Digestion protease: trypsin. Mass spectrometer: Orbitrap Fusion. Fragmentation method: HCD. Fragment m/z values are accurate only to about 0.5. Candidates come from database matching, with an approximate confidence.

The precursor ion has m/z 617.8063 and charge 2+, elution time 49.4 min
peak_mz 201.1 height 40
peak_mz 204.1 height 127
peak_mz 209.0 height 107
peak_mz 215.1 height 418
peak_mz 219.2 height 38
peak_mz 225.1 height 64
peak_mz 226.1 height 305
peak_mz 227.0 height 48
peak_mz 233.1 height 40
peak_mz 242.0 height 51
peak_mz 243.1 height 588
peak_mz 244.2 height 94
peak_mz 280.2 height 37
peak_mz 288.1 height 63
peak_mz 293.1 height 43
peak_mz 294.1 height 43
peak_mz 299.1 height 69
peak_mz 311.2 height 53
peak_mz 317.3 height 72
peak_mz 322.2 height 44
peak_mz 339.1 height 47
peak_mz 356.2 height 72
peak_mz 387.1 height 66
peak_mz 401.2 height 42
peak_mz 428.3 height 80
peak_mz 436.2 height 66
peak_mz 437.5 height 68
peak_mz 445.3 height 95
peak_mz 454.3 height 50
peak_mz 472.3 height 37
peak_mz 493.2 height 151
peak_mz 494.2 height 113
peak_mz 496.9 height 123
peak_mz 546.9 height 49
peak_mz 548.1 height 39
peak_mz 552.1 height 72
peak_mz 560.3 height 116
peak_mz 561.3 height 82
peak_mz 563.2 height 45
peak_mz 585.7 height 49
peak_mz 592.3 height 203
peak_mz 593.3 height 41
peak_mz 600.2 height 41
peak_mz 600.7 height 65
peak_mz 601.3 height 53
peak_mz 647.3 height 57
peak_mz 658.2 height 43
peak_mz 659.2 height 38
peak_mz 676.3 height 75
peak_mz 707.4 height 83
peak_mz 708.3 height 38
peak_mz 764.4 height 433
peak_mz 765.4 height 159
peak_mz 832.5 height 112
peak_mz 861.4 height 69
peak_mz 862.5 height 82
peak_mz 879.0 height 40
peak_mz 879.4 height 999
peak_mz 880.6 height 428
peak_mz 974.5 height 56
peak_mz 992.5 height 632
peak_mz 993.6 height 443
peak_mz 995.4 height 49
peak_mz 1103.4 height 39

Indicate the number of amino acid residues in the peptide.
A total of 11 residues.

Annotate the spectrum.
{"y2+ +GK": 204.1, "y3+ +L": 317.3, "y4+ +Q": 445.3, "y5+ +D": 560.3, "y6+ +F": 707.4, "y7+ +G": 764.4, "y8+ +D": 879.4, "y9+ +L": 992.5, "y9++": 496.9, "b2+ +NQ": 243.1, "b3+ +L": 356.2, "y4-NH3+": 428.3, "y8-H2O+": 861.4, "y8-NH3+": 862.5, "y9-H2O+": 974.5, "b2-H2O+": 225.1, "b2-NH3+": 226.1, "b3-NH3+": 339.1, "b4-NH3+": 454.3, "b6-NH3+": 658.2, "a2+": 215.1, "a6+": 647.3, "y6+ iso1": 708.3, "y7+ iso1": 765.4, "y8+ iso1": 880.6, "y9+ iso1": 993.6}

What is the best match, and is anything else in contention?
NQLDGFDQLGK [almost certain, 99%]

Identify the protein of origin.
26S proteasome regulatory subunit S10B homolog B (RPT4B, Q9MAK9), residues 268 to 278 (shared; other genes: 2).

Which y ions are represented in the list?
y2, y3, y4, y5, y6, y7, y8 and y9.